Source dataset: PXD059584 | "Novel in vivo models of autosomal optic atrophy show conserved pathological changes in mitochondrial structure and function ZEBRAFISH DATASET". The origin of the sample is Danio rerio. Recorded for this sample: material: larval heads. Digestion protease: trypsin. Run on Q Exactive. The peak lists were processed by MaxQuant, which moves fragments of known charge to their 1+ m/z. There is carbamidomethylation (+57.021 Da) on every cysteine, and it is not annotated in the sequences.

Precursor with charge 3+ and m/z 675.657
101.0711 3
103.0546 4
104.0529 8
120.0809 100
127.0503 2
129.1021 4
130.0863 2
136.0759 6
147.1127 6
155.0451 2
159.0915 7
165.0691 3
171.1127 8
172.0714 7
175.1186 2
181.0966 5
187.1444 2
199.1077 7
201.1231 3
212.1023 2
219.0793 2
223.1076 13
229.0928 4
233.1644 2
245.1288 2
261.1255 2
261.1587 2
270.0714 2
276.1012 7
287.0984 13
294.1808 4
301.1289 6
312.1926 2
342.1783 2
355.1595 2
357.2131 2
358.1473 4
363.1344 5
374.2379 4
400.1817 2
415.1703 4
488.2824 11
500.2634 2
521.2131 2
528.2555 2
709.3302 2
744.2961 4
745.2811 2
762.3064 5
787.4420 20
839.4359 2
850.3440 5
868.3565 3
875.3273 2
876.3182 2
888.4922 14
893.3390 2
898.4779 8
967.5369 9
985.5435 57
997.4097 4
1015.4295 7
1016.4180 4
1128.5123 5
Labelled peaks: y1 147.1127, y3 374.2379, y4 488.2824, y6 787.4420, y7 888.4922, y8 985.5435, b2 172.0714, b3 287.0984, b4 400.1817, b7 762.3064, b8 893.3390, y1-H2O 129.1021, y1-NH3 130.0863, y3-NH3 357.2131, y8-H2O 967.5369, b2-NH3 155.0451, b3-NH3 270.0714, b7-H2O 744.2961, b7-NH3 745.2811, b8-H2O 875.3273, b8-NH3 876.3182, internal PT-CO 171.1127, internal PT-H2O 181.0966, internal PT 199.1077, internal SM 219.0793, internal NN 229.0928, internal FP 245.1288, internal IM(+15.99) 261.1255, internal M(+15.99)Q 276.1012, internal PTL-H2O 294.1808, internal WN 301.1289, internal PTL 312.1926, internal NNI 342.1783, internal M(+15.99)QS 363.1344, internal WNN 415.1703, internal LWNN 528.2555, Q immonium 101.0711, M immonium 104.0529, F immonium 120.0809, W immonium 159.0915
Candidate sequences:
1) GNDIM(+15.99)QSMFPTLWNNIK (0.99)
Backbone bonds with an ion: 11 of 16; From protein: Apolipoprotein Bb, tandem duplicate 1 isoform X1 (apobb.1, A0A8M2B7H0); Neutral mass: 2023.949 Da